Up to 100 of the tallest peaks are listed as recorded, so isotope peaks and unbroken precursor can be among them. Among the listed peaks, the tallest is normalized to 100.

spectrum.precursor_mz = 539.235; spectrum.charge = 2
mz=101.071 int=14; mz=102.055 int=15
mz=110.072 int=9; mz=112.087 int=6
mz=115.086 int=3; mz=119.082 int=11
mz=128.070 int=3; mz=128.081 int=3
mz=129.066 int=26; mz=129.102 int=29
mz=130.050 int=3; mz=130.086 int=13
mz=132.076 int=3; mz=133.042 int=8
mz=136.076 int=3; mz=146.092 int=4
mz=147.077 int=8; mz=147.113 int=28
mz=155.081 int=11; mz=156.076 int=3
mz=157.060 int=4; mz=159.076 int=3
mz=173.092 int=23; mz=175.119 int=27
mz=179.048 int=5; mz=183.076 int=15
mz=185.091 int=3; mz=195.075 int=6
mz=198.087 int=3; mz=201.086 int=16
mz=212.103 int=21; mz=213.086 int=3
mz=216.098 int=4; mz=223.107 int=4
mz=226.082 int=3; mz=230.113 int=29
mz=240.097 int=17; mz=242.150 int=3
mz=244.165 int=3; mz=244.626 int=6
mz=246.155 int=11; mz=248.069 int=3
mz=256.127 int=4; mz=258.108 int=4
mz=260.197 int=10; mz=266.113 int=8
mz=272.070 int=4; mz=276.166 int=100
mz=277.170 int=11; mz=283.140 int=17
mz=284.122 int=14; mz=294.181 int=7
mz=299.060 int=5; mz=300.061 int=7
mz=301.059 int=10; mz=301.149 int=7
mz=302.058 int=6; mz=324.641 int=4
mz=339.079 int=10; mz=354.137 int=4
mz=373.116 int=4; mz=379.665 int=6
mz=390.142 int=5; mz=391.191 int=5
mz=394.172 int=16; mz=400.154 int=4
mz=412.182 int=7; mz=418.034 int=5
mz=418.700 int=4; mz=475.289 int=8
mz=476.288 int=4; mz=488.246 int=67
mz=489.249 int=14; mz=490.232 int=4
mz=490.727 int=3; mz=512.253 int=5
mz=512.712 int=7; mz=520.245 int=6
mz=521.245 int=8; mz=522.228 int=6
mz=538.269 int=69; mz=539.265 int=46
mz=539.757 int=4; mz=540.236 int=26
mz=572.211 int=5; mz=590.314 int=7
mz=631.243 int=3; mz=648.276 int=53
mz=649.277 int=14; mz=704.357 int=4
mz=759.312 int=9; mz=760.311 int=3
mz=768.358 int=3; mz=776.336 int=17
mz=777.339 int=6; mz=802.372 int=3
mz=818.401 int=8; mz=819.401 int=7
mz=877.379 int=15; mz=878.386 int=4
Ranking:
* EATQC[Carbamidomethyl]PDTR	0.99
PTMs: carbamidomethylation on C5; Elemental formula: C41H68N14O18S; Theoretical neutral mass: 1076.4557 Da; Bond coverage: 7 of 8; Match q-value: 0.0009; Measured neutral mass: 1076.455 Da; Residues the ladder does not order: E1-A2
Peak annotations: imm Q at 101.07, a_1 at 102.06, imm R-NH3 at 112.09, imm C(cam) at 133.04, a_2 at 173.09, y_1 at 175.12, b_2-H2O at 183.08, int PD-CO at 185.09, b_2 at 201.09, int TQ-H2O at 212.10, int PD at 213.09, int TQ at 230.11, y_4^2 at 244.63, y_2 at 276.17, y_2 iso1 at 277.17, int ATQ-H2O at 283.14, b_3-H2O at 284.12, int ATQ at 301.15, y_5^2 at 324.64, int C[Carbamidomethyl]PD at 373.12, y_6-H2O^2 at 379.67, int TQC[Carbamidomethyl] at 390.14, y_3 at 391.19, b_4-H2O at 412.18, y_4 at 488.25, y_4 iso1 at 489.25, b_5-H2O at 572.21, y_5-NH3 at 631.24, y_5 at 648.28, y_5 iso1 at 649.28, y_6-NH3 at 759.31, y_6-NH3 iso1 at 760.31, y_6 at 776.34, y_6 iso1 at 777.34, y_7 at 877.38, y_7 iso1 at 878.39

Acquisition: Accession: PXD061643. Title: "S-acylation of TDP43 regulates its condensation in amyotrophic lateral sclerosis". Sample species: Homo sapiens. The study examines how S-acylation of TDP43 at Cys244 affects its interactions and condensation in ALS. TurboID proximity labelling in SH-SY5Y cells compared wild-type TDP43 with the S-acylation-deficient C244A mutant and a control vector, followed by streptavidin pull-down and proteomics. Conditions of this sample: strain: SH-SY5Y; material: cells; genotype: TurboID-TDP43 wild type; extract: streptavidin pull-down. Enzymatic digestion was performed using trypsin. Mass spectrometer Q Exactive, fragmentation HCD.